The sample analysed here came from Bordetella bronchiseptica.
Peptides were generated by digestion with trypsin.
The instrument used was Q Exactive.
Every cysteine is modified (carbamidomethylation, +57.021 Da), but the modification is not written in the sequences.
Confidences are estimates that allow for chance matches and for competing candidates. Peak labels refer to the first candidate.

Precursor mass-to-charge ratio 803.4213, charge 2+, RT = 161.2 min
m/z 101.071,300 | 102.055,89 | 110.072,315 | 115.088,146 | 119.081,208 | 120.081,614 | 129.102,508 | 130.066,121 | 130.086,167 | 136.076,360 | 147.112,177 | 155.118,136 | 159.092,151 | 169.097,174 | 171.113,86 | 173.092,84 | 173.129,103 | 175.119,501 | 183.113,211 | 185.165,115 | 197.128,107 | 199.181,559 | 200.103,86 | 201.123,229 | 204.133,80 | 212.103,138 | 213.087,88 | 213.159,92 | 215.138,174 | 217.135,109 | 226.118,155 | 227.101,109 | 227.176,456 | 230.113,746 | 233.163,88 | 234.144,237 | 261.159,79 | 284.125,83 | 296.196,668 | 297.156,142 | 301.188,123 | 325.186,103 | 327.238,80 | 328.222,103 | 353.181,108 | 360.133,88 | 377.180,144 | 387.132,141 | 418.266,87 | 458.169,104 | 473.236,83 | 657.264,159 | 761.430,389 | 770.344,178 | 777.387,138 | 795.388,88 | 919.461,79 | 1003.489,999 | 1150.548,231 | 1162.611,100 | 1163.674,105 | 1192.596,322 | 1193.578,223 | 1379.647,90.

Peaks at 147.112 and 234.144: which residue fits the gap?
They sit 87.032 apart, and that matches serine (S) (residue mass 87.032).

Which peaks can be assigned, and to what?
ion	m/z
y9	1003.489
immonium F	120.081
a2	199.181
y1-H2O	129.102
b2	227.176
immonium Q	101.071
y2	234.144
y10	1150.548
y1	147.112
y1-NH3	130.086
int. PECAQA	657.264
int. TQF	377.180
int. PEC	387.132
y7	777.387
int. PECA	458.169
b3	328.222
y12	1379.647
immonium E	102.055
int. CAQ	360.133
y4	418.266

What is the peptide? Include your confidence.
LLTQFPECAQALSK (confidence 0.99)